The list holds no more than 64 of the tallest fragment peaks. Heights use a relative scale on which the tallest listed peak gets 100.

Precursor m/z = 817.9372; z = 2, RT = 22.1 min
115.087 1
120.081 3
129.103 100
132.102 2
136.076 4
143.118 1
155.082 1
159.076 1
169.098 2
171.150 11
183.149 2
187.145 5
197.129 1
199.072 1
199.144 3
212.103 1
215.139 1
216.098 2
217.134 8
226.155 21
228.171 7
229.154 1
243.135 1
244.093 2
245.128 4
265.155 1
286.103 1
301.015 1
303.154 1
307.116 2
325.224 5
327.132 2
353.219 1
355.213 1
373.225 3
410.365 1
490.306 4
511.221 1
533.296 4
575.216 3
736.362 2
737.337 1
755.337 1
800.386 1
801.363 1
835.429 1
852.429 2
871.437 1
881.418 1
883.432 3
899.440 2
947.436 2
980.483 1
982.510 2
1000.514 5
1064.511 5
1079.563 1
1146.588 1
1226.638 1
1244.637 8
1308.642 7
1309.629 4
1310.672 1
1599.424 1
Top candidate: VVKPFPDNTM(ox)PKVF
Est. probability: 0.90
Mods: oxidation on M10 | Precursor error: +3.7 ppm | Explained intensity: 17% | Bond coverage: 6 of 13 | From protein: Putative dihem cytochrome c (NITMOv2_3642, A0A0K2GGR8) | Position in protein: 395-408 | Protein's organism: Nitrospira moscoviensis | Order taken from the database: P4-F5, P6-D7, N8-M10, P11-K12, V13-F14
Annotation: {"265.155": "y2", "490.306": "y4", "852.429": "y7", "1064.511": "y9", "1308.642": "y11", "199.144": "b2", "1000.514": "y9-64", "1244.637": "y11-64", "171.150": "a2", "120.081": "immonium F"}

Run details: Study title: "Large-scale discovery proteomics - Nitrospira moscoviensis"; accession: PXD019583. The analysed material came from Nitrospira moscoviensis. Digestion enzyme: chymotrypsin. The measurements were made on Q Exactive.